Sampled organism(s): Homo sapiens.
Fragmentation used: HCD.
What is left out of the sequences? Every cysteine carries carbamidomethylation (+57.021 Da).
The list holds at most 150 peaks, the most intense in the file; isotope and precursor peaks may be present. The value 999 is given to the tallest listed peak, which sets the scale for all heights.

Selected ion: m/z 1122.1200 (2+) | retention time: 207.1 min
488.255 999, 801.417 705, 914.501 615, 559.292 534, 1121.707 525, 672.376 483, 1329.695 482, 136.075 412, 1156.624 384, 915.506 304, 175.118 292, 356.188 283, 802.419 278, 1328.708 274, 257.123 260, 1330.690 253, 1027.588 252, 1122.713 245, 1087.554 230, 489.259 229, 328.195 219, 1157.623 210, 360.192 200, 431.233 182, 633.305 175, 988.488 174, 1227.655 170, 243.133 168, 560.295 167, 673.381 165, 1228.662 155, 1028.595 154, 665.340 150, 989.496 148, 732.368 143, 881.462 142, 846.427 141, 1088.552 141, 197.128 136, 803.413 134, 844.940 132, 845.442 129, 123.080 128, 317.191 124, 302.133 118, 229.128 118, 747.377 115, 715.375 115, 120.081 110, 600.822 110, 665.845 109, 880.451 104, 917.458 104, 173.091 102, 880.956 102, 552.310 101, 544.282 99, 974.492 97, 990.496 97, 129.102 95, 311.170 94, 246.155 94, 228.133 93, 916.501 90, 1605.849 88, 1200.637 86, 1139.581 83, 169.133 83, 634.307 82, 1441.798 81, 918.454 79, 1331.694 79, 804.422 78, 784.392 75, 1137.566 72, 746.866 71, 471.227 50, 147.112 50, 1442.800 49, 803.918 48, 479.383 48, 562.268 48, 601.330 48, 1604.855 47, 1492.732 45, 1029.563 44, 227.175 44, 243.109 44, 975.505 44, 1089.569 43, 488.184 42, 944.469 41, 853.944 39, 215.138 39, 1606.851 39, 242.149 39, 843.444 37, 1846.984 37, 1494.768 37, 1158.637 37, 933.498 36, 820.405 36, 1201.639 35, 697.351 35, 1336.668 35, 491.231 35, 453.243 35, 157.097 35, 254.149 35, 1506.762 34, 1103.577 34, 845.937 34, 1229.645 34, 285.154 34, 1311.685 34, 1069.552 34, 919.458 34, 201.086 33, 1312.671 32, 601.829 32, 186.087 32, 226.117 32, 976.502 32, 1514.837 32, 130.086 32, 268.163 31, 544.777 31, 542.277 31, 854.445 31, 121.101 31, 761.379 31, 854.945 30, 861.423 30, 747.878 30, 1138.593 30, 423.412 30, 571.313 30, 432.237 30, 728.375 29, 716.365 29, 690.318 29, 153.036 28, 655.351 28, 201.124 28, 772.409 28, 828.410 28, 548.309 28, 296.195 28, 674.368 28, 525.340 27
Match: [+42.0106]-LAAVLEYLTAEILELAGNAAR, 0.90
Mods: acetylation on the N-terminus; Elemental formula: C101H167N25O32; Monoisotopic mass: 2242.2209 Da; Error: +2.0 ppm; Share of listed intensity explained: 53%; Bond coverage: 16 of 20; Residues whose order the peaks leave open: L1-V4, L5-E6
Matched peaks:
488.255	y_5
801.417	y_8
914.501	y_9
559.292	y_6
672.376	y_7
136.075	Imm-Y
1156.624	y_11
915.506	y_9 isotope
175.118	y_1
356.188	internal-LAGN
802.419	y_8 isotope
1328.708	y_13
257.123	internal-NAA
1027.588	y_10
489.259	y_5 isotope
1157.623	y_11 isotope
431.233	y_4
1227.655	y_12
243.133	internal-LE
560.295	y_6 isotope
673.381	y_7 isotope
1228.662	y_12 isotope
1028.595	y_10 isotope
197.128	internal-LT-H2O
317.191	y_3
302.133	internal-TAE
229.128	y_2-NH3
173.091	internal-TA
246.155	y_2
916.501	y_9 2nd isotope
1605.849	y_15 isotope
1441.798	y_14
784.392	y_8-NH3
471.227	y_5-NH3
1442.800	y_14 isotope
1604.855	y_15
227.175	internal-IL
243.109	internal-AGN
215.138	internal-LT
1606.851	y_15 2nd isotope
242.149	internal-AAV
1846.984	y_17
1311.685	y_13-NH3
201.086	internal-AE
186.087	internal-NA
432.237	y_4 isotope
655.351	y_7-NH3